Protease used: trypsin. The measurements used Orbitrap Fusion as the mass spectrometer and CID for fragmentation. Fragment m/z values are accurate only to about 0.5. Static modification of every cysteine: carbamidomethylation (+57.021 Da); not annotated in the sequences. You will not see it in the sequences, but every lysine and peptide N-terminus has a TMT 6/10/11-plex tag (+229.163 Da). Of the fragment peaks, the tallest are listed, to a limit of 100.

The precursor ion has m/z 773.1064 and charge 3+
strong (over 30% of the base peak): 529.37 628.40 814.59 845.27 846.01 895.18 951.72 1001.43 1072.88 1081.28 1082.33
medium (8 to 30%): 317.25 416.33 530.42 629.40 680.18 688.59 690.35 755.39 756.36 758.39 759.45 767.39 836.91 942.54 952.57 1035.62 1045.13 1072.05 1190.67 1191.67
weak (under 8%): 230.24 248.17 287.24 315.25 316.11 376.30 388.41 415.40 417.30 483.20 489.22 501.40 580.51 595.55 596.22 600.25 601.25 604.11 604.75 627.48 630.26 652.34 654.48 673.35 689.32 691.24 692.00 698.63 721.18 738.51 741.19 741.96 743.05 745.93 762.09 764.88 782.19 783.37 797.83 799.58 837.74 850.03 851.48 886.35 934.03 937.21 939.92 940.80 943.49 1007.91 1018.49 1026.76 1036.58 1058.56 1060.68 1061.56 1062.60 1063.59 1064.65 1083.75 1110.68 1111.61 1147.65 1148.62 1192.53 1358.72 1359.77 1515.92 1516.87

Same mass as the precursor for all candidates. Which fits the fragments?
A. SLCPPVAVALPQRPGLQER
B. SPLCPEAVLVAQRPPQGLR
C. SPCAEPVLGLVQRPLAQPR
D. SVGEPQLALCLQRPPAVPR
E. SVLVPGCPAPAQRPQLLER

SVLVPGCPAPAQRPQLLER, listed as E.

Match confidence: confident
Fragment matches: 317.25: b(1)+ | 416.33: b(2)+ | 501.40: a(3)+ | 529.37: b(3)+ | 628.40: b(4)+ | 629.40: b(4)+ M+1 | 688.59: y(12)++ | 755.39: y(6)+ | 756.36: y(6)+ M+1 | 767.39: precursor-H2O+++ | 836.91: y(15)-NH3++ or y(15)-H2O++ | 845.27: y(15)++ | 895.18: y(16)++ | 942.54: b(7)+ | 943.49: b(7)+ M+1 | 951.72: y(17)++ | 1001.43: y(18)++ | 1072.05: b(18)++ | 1190.67: y(10)-NH3+